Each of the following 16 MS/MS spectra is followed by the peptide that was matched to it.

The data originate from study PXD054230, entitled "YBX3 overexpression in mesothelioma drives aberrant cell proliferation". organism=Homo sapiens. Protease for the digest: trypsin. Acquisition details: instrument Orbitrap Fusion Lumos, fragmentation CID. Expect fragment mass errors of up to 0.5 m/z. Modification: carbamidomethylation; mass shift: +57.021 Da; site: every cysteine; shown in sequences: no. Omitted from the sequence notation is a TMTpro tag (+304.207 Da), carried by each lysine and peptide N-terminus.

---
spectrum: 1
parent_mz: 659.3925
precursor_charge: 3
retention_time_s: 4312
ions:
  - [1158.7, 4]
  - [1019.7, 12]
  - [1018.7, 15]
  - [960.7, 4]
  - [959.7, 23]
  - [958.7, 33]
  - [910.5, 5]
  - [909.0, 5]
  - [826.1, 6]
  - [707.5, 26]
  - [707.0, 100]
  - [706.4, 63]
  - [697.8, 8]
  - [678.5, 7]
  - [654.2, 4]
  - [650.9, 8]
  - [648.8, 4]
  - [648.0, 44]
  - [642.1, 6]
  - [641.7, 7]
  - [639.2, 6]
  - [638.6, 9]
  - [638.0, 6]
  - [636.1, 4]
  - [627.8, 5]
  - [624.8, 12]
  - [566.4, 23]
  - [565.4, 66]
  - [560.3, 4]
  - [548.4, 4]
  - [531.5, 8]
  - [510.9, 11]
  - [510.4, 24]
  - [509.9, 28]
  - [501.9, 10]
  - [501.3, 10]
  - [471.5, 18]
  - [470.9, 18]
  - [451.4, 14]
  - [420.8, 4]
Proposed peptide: LLPQTTPENINK, probability 99%
Modified residues: only the fixed ones
Theoretical neutral mass: 1975.1599 Da
Fragment assignments: y2 (565.4), b10²⁺ (706.4), b6 (958.7), y6²⁺ (509.9), b6+i (959.7), y2+i (566.4), b6-H2O²⁺ (470.9), y6 (1018.7), y1 (451.4), b2 (531.5), y3 (678.5), y2-NH3 (548.4), y7²⁺ (560.3)

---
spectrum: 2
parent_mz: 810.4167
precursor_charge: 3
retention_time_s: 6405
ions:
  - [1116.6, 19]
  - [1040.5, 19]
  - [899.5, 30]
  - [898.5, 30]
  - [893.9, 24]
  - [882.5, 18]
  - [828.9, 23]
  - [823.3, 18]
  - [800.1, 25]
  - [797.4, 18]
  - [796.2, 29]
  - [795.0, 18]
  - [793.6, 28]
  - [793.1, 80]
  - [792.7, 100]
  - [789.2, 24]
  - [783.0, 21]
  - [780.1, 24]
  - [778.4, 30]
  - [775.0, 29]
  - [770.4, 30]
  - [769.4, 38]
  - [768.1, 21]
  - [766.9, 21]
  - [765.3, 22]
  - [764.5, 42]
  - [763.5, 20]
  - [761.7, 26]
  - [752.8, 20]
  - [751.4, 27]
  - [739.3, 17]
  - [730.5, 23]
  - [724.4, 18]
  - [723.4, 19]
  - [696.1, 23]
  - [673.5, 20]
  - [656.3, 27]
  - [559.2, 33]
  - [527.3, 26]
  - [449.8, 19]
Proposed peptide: AVEFFFASDASAIIEHTNR, probability 90%
Modified residues: only the fixed ones
Theoretical neutral mass: 2428.2348 Da
Fragment assignments: y6 (769.4), b5 (898.5), b4 (751.4), y5 (656.3), y4 (527.3), b7 (1116.6), y9 (1040.5), y7 (882.5)

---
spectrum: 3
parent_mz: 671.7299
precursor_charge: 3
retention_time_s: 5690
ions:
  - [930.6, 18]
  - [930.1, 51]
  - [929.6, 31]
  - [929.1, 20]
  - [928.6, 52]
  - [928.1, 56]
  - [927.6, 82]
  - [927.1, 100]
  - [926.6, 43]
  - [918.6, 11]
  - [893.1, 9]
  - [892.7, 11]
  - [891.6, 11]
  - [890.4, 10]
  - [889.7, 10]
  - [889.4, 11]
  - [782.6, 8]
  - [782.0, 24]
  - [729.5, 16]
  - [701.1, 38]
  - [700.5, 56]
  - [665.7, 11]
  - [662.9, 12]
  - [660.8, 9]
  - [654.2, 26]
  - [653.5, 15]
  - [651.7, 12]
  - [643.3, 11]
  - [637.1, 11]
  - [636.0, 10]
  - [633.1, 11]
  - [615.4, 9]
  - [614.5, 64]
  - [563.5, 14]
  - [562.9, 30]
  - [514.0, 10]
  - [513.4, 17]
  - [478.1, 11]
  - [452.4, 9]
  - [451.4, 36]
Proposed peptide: GRLPLLAVCDYK, probability 99%
Modified residues: only the fixed ones
Theoretical neutral mass: 2012.1738 Da
Fragment assignments: y2 (614.5), b10²⁺ (700.5), y1 (451.4), b8²⁺ (562.9), b11²⁺ (782.0), b7²⁺ (513.4), y3 (729.5), y8²⁺ or b9²⁺ (643.3), y4 (889.4), b6²⁺ (478.1), y2+i (615.4), y1+i (452.4)

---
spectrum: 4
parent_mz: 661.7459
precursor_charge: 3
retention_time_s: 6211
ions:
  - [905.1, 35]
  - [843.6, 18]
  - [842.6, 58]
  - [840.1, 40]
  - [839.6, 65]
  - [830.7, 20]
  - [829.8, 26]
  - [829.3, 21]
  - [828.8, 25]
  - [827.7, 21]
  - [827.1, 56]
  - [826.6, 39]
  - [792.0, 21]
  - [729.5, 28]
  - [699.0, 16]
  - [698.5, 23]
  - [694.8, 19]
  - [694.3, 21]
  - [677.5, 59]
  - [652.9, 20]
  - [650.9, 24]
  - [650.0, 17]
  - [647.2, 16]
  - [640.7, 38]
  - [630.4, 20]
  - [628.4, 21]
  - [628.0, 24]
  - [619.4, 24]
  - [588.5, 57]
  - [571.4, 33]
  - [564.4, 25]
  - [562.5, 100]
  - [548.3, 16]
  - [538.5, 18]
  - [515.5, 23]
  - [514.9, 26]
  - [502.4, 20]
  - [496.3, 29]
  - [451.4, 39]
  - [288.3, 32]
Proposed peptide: LGIPQNTILVQTLLR, probability 99%
Modified residues: only the fixed ones
Theoretical neutral mass: 1982.2213 Da
Fragment assignments: b8-H2O²⁺ (562.5), b13-H2O²⁺ (839.6), b10²⁺ (677.5), y7 (842.6), b3 (588.5), b14²⁺ (905.1), b8²⁺ (571.4), y2 (288.3), y6 (729.5), b7²⁺ (514.9), b9²⁺ (628.0), y12²⁺ (698.5), b12²⁺ (792.0), y4 (502.4), y5 (630.4), y7+i (843.6), y11²⁺ (650.0)

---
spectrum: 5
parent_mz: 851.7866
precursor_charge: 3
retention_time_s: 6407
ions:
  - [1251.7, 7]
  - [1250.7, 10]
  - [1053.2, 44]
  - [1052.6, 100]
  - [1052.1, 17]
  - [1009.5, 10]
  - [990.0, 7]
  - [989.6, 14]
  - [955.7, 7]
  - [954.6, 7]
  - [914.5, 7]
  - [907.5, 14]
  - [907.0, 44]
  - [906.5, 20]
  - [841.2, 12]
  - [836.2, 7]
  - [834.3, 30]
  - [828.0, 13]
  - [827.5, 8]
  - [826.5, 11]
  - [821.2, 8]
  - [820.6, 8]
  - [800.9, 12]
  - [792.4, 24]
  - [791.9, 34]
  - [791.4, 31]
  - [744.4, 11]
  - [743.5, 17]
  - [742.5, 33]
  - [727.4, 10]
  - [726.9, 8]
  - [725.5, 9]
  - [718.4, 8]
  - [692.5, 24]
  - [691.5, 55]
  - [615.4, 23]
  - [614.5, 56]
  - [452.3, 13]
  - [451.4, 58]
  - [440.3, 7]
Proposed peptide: WTVPEGEFDSFVIQYK, probability 90%
Modified residues: only the fixed ones
Theoretical neutral mass: 2552.3448 Da
Fragment assignments: y1 (451.4), y2 (614.5), b3 (691.5), y3 (742.5), b11-H2O²⁺ (791.4), b3+i (692.5), y2+i (615.4), b13²⁺ (906.5), b15²⁺ (1052.1), y3+i (743.5), y1+i (452.3), b12-H2O²⁺ (841.2), b8 (1250.7), y3-NH3 (725.5), b10²⁺ (726.9), y5 (954.6), b8+i (1251.7)

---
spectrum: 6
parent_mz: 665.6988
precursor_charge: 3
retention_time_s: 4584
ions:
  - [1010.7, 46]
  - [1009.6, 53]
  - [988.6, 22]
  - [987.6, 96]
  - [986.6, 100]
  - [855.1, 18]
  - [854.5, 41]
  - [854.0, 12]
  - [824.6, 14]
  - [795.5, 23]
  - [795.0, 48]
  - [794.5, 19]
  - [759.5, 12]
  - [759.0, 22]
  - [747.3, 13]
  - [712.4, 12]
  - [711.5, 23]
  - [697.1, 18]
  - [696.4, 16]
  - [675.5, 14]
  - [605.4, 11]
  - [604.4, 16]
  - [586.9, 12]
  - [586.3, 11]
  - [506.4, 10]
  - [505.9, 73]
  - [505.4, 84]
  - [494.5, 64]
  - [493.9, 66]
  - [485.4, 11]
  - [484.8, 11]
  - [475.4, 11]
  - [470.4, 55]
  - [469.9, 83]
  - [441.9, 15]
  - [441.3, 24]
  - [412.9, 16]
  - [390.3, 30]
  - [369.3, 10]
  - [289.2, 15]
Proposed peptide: GSVYIGGAPDVATLTGGR, probability 90%
Modified residues: only the fixed ones
Theoretical neutral mass: 1994.0757 Da
Fragment assignments: y10 (986.6), b8²⁺ (505.4), y10²⁺ (493.9), b8 (1009.6), y4 (390.3), b4 (711.5), b14-H2O²⁺ (794.5), b12²⁺ (696.4), y6 (604.4), y3 (289.2), b5 (824.6), y7 (675.5), b13²⁺ (747.3), b15²⁺ (854.0), b4+i (712.4), y13²⁺ or y6-H2O (586.3)

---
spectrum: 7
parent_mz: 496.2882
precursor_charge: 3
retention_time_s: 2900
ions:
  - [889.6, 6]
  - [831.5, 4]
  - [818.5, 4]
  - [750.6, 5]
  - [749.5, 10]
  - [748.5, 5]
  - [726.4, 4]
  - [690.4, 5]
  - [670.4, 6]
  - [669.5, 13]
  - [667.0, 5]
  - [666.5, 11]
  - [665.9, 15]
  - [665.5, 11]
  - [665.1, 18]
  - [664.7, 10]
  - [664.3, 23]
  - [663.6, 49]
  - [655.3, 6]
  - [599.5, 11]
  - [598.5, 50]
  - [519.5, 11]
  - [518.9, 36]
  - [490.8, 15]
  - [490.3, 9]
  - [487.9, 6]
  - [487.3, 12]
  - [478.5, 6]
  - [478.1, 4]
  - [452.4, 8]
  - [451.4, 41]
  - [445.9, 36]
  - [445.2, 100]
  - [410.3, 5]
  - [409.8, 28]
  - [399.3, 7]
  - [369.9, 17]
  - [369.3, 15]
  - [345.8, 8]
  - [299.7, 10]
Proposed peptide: QEQQAFK, probability 99%
Modified residues: only the fixed ones
Theoretical neutral mass: 1485.8437 Da
Fragment assignments: b5²⁺ (445.2), y2 (598.5), y1 (451.4), b6²⁺ (518.9), b4²⁺ (409.8), y3 (669.5), y2+i (599.5), y2²⁺ (299.7), y1+i (452.4), y4²⁺ (399.3), b5 (889.6), y3+i (670.4), b3 (690.4), b4 (818.5)

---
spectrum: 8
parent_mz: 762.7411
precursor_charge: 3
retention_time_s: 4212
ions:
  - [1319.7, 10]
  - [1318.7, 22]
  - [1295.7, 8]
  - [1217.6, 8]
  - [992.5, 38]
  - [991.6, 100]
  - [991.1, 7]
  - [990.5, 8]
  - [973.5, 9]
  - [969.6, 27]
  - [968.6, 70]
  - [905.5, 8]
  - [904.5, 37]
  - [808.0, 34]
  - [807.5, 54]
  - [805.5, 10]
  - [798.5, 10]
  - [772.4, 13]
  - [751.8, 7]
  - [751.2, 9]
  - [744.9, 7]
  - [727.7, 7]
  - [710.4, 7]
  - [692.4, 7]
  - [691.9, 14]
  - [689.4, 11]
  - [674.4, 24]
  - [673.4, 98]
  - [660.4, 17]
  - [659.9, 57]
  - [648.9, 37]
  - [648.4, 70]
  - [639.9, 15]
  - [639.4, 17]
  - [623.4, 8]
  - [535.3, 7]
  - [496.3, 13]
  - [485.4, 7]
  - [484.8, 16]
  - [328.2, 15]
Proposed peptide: ELEEVSPETPVVPATTQR, probability 90%
Modified residues: only the fixed ones
Theoretical neutral mass: 2285.2075 Da
Fragment assignments: b6 (991.6), y6 (673.4), a3 or y12²⁺ (648.4), y9 (968.6), b9²⁺ (659.9), b12²⁺ (807.5), b5 (904.5), y9+i (969.6), y6+i (674.4), b9 (1318.7), y12-H2O²⁺ (639.4), y9²⁺ (484.8), y13²⁺ (691.9), b6²⁺ (496.3), y7 (772.4), b9+i (1319.7), b12-H2O²⁺ (798.5), b4 (805.5), b6-H2O (973.5), b8 (1217.6), b5+i (905.5), y12 (1295.7), y10²⁺ (535.3)

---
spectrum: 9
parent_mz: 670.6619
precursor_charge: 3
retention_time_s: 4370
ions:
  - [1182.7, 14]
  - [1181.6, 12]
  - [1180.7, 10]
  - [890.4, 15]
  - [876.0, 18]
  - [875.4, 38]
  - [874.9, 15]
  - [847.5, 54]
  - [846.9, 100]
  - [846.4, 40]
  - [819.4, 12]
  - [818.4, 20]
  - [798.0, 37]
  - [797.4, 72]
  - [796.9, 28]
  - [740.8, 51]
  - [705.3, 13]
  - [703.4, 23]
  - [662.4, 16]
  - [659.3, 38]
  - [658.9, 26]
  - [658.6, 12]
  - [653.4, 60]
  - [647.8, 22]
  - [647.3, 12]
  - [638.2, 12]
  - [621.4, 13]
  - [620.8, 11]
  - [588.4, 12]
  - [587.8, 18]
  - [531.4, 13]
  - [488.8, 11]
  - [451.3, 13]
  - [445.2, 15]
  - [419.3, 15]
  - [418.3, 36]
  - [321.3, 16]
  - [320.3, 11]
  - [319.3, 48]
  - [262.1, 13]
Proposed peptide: GDPEWSSETDALVGSR, probability 90%
Modified residues: only the fixed ones
Theoretical neutral mass: 2008.9663 Da
Fragment assignments: y3 (319.3), b13²⁺ (846.4), y4 (418.3), b12²⁺ (796.9), b4 (703.4), b9²⁺ (647.8), y8 (818.4), b8-H2O²⁺ (587.8), b14²⁺ (874.9), y4+i (419.3), y2 (262.1), y5 (531.4), b10²⁺ (705.3), b9-H2O²⁺ (638.2), y8+i (819.4), b6²⁺ (488.8)

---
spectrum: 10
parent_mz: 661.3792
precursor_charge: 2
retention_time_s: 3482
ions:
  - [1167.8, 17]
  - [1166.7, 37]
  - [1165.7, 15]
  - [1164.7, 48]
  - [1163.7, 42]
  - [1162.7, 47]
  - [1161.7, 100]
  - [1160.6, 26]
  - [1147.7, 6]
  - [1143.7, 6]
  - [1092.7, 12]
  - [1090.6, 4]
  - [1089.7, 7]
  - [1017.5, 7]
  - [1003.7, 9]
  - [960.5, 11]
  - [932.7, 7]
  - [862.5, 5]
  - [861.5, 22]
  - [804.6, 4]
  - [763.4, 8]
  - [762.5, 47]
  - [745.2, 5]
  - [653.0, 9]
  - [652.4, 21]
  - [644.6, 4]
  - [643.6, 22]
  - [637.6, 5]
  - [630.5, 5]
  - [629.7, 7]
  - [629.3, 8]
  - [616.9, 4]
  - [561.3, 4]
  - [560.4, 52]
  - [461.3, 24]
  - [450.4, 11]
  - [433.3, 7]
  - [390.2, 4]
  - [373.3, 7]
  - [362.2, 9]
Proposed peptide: GVVPFQAGSR, probability 99%
Modified residues: only the fixed ones
Theoretical neutral mass: 1320.7475 Da
Fragment assignments: b3 (560.4), y7 (762.5), b2 (461.3), y8 (861.5), precursor-H2O²⁺ (652.4), y9 (960.5), b1 (362.2), b7 (1003.7), y7+i (763.4), a4 (629.3), b6 (932.7), a2 (433.3), b9 (1147.7), y8+i (862.5), y4 (390.2), b3+i (561.3), b5 (804.6)

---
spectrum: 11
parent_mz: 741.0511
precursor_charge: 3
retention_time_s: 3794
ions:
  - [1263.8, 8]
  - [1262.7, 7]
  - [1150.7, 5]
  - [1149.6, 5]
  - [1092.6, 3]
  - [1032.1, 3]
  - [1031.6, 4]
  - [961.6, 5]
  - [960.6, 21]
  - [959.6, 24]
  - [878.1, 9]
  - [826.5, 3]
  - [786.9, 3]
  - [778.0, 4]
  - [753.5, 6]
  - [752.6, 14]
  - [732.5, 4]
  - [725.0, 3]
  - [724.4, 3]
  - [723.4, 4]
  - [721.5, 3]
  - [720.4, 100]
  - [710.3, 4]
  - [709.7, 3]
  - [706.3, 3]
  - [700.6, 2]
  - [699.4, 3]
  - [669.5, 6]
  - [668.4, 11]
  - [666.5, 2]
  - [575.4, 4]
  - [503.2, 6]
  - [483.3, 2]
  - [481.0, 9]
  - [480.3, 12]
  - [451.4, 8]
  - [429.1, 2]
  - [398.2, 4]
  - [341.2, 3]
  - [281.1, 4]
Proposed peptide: GVSGFPGADGIPGHPGQGGPR, probability 90%
Modified residues: only the fixed ones
Theoretical neutral mass: 2220.1361 Da
Fragment assignments: y10 (959.6), b5 (752.6), y10²⁺ (480.3), y7 (668.4), b11 (1262.7), b5+i (753.5), y7+i (669.5), b10 (1149.6), b10²⁺ (575.4), b9 (1092.6)

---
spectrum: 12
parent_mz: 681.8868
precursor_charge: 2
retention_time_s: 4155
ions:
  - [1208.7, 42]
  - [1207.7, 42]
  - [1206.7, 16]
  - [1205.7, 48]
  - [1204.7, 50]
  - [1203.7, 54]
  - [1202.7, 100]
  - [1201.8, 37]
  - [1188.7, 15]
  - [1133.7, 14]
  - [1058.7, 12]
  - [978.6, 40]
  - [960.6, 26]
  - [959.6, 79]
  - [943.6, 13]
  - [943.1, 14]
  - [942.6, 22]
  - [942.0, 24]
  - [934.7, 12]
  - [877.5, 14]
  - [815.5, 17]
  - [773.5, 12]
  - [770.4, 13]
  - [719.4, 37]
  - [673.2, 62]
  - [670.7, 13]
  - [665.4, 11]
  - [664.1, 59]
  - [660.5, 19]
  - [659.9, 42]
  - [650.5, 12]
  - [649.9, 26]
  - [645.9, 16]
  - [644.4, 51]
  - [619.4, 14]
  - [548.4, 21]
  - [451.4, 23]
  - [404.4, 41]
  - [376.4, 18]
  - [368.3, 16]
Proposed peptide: VWESATPLR, probability 99%
Modified residues: only the fixed ones
Theoretical neutral mass: 1361.7628 Da
Fragment assignments: y8 (959.6), precursor-H2O²⁺ (673.2), y6 (644.4), b1 (404.4), b6 (978.6), b3 (719.4), a1 (376.4), y3-NH3 (368.3), b8 (1188.7), b5 (877.5), y7 (773.5)

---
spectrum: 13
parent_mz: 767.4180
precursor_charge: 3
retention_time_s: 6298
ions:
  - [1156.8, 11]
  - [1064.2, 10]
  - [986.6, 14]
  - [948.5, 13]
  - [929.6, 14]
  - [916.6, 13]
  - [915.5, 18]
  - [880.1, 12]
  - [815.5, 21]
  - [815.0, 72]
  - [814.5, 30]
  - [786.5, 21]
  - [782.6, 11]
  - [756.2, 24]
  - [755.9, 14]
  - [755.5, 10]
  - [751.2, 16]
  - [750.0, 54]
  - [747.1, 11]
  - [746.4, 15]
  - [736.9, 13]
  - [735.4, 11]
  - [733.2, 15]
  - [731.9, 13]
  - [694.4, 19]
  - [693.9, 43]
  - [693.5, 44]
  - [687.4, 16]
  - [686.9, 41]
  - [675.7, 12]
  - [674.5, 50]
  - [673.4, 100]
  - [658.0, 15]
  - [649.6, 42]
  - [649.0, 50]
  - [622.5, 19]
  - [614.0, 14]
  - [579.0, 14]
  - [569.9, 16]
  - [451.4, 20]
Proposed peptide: FLEFTTLSAAELPGSSAVR, probability 90%
Modified residues: only the fixed ones
Theoretical neutral mass: 2299.2385 Da
Fragment assignments: y7 (673.4), b9-H2O²⁺ (649.0), y7+i (674.5), b10²⁺ (693.5), b12²⁺ (814.5), y8 (786.5), y9 (915.5), b9²⁺ (658.0), y10 (986.6), b7 (1156.8)

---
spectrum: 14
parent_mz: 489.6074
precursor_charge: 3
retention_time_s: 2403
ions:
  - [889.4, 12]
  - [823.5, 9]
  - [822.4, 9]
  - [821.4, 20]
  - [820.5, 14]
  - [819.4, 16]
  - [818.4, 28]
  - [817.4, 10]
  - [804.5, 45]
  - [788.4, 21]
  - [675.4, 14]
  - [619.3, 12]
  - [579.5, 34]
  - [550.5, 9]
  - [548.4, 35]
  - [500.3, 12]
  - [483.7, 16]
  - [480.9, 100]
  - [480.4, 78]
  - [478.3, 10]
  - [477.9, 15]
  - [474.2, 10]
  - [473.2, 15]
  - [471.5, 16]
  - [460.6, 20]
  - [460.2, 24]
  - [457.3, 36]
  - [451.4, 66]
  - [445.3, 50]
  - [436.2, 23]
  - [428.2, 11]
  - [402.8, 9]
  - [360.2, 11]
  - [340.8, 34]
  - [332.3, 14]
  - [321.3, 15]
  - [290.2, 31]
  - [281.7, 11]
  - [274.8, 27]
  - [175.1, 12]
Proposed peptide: QDQQDPK, probability 98%
Modified residues: only the fixed ones
Theoretical neutral mass: 1465.8022 Da
Fragment assignments: y1 (451.4), b4 (804.5), y2 or b2 (548.4), y2²⁺ or b2²⁺ (274.8), b5²⁺ or y5²⁺ (460.2), precursor-H2O³⁺ (483.7), y3²⁺ (332.3), b4²⁺ (402.8)

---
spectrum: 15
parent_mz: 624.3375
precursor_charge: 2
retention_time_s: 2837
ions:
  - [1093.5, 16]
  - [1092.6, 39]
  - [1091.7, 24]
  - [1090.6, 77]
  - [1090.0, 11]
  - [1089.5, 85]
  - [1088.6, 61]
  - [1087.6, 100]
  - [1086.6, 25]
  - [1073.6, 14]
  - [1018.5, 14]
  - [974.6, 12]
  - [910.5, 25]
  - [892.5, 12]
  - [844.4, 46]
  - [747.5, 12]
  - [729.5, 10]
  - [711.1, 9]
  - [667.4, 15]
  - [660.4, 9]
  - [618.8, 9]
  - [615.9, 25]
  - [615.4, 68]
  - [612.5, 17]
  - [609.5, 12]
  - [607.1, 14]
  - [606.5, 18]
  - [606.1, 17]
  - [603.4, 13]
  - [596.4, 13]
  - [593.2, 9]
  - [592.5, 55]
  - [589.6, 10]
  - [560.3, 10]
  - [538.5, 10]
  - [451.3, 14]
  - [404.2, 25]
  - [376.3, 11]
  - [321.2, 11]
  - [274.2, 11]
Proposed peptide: VANASYYR, probability 99%
Modified residues: only the fixed ones
Theoretical neutral mass: 1246.6631 Da
Fragment assignments: precursor-H2O²⁺ (615.4), y7 (844.4), b1 (404.2), b6 (910.5), b7 (1073.6), b5 (747.5), b6-H2O (892.5), a1 (376.3), y2-NH3 or y5-H2O²⁺ (321.2), b5-H2O (729.5), b4 (660.4)

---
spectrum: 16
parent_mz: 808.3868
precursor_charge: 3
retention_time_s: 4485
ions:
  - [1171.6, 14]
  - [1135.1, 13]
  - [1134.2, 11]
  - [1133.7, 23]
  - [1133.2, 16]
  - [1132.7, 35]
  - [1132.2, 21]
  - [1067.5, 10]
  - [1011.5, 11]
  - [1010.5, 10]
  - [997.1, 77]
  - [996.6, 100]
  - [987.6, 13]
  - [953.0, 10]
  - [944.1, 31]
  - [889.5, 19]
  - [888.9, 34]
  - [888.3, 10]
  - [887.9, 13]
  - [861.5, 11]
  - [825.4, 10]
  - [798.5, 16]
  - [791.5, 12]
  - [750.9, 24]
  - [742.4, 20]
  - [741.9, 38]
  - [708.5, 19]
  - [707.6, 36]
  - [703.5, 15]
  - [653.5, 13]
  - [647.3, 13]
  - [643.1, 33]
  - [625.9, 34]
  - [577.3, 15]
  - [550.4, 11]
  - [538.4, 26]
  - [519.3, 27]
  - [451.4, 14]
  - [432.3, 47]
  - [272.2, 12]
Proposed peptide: NSNVDSSYLESLYQSCPR, probability 90%
Modified residues: only the fixed ones
Theoretical neutral mass: 2422.1395 Da
Fragment assignments: b15²⁺ (996.6), y3 (432.3), b11-H2O²⁺ (741.9), b10²⁺ (707.6), b13²⁺ (888.9), b9²⁺ (643.1), b14-H2O²⁺ (944.1), y4 (519.3), b11²⁺ (750.9), b12-H2O²⁺ (798.5), b8 (1171.6), y5 (647.3), b15-H2O²⁺ (987.6), y2 (272.2), b16-H2O²⁺ (1067.5), b14²⁺ (953.0), y8 (1010.5)